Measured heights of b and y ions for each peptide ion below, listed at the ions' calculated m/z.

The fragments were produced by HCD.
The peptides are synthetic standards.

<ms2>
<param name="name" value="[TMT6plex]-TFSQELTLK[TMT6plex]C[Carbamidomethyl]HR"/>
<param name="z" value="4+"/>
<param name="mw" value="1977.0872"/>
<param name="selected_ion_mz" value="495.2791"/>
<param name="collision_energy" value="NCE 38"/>
<mass_to_charge>522.303 578.845 478.286 643.366 331.218 565.318 471.779 175.119 693.377 415.237 822.419 472.209 312.178 348.538 707.395 236.608 314.855 750.911 829.466</mass_to_charge>
<intensity>100 66 58 40 38 37 35 27 25 21 20 9 5 3 3 1 1 1 1</intensity>
<ion>"y6^2" "y7^2" "b2" "y8^2" "b1" "b3" "y5^2" "y1" "b4" "y4^2" "b5" "y3" "y2" "y6^3" "y9^2" "y3^2" "y5^3" "y10^2" "y4"</ion>
</ms2>

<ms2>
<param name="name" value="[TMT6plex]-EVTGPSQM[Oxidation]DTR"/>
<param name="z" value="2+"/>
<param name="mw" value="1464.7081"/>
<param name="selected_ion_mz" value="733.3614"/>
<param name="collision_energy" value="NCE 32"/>
<mass_to_charge>276.167 1190.556 359.213 458.281 559.329 616.350 1008.441 928.494 1107.510 175.119 800.435 907.394 850.372 391.194 713.403 1075.529 1291.604</mass_to_charge>
<intensity>100 28 22 20 18 13 12 11 9 8 8 7 3 2 2 2 2</intensity>
<ion>"y2" "b9" "b1" "b2" "b3" "b4" "y9" "b7" "y10" "y1" "b6" "y8" "y7" "y3" "b5" "b8" "b10"</ion>
</ms2>

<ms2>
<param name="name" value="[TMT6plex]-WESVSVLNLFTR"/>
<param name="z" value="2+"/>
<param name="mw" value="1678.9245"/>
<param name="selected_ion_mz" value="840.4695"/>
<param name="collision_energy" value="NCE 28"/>
<mass_to_charge>545.292 416.250 731.393 818.425 175.119 1135.647 949.547 1264.690 917.493 763.446 1030.577 1048.615 650.362 423.235 862.515 1144.620 1257.704 276.167 536.319 1505.820</mass_to_charge>
<intensity>100 73 48 48 47 46 33 31 24 20 15 15 14 13 13 13 13 11 11 7</intensity>
<ion>"b2" "b1" "b4" "b5" "y1" "y10" "y8" "y11" "b6" "y6" "b7" "y9" "y5" "y3" "y7" "b8" "b9" "y2" "y4" "b11"</ion>
</ms2>